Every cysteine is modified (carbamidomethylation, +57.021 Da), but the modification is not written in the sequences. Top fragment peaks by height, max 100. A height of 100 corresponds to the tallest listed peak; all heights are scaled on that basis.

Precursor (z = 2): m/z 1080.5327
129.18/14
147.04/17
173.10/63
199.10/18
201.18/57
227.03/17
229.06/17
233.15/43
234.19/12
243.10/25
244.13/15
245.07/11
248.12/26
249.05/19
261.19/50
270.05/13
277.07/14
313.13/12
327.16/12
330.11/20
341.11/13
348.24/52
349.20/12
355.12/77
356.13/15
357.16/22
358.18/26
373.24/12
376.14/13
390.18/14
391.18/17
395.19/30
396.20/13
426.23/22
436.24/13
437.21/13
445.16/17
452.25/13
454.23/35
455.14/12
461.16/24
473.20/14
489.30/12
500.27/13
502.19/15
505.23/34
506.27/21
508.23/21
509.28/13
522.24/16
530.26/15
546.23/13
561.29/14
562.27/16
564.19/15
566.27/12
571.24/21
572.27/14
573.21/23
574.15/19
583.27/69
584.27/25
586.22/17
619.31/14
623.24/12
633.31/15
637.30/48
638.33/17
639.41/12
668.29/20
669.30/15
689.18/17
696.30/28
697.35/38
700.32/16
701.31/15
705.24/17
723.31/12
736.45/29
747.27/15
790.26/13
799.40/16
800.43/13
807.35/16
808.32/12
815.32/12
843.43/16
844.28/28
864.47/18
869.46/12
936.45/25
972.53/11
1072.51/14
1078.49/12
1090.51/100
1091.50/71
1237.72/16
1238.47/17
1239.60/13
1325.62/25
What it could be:
#1 TVFLEDMSFPEQVELFTK, near certain
Molecular formula: C100H150N20O31S
Monoisotopic mass: 2159.0497 Da
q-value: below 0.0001
Source protein: Capsular polysaccharide biosynthesis protein-like (Tery_3098, Q10ZU1)
Taxon: Trichodesmium erythraeum
Measured neutral mass: 2159.051 Da
Order not fixed by the main ion series: T1-V2, E5-D6, M7-S8, P10-E11
Peak assignments:
y1 147.04
y2 248.12
y3 395.19
y4 508.23
y5 637.30
y6 736.45
y7 864.47
y9 1090.51
y10 1237.72
b2 201.18
b3 348.24
b4 461.16
b6 705.24
b3-H2O 330.11
a2 173.10
a5 562.27
y5-H2O or y10^2 619.31
y5 13C 638.33
y9 13C 1091.50

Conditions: The origin of the sample is Trichodesmium erythraeum IMS101. Experimental condition: strain: IMS101. Proteins were digested with trypsin. The instrument in this experiment was Orbitrap Fusion. Expect fragment mass errors of up to 0.5 m/z.